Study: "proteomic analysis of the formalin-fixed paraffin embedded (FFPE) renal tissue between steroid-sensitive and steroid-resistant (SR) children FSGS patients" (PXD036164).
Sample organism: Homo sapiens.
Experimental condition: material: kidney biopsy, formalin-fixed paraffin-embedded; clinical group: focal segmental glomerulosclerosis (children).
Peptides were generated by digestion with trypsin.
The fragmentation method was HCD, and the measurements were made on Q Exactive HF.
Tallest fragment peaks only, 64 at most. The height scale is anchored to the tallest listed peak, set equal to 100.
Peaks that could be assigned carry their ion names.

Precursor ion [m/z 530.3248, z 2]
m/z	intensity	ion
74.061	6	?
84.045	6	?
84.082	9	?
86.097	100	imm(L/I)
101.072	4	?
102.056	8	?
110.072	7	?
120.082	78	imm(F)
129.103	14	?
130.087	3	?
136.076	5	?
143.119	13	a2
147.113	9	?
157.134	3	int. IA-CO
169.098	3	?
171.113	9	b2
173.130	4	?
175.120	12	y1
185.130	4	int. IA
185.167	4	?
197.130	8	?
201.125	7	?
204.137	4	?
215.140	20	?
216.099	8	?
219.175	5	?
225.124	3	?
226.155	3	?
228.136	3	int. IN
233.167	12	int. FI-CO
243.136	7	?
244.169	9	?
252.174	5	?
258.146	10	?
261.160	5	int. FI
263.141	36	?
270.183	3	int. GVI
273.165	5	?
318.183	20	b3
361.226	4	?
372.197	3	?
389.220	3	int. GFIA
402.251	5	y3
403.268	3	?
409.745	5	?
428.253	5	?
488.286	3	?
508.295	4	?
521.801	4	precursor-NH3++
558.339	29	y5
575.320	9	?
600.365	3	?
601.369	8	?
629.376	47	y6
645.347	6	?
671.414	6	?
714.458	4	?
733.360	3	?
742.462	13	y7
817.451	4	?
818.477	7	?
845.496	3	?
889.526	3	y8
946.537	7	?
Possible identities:
- LGFIAGVINR - very strong
Mods: none
Theoretical neutral mass: 1058.6237 Da
Error: +10.7 ppm
Share of listed intensity explained: 55%
Bonds covered: 6 of 9
Neutral mass: 1058.635 Da
Residues the ladder does not order: L1-G2, G6-V7, I8-N9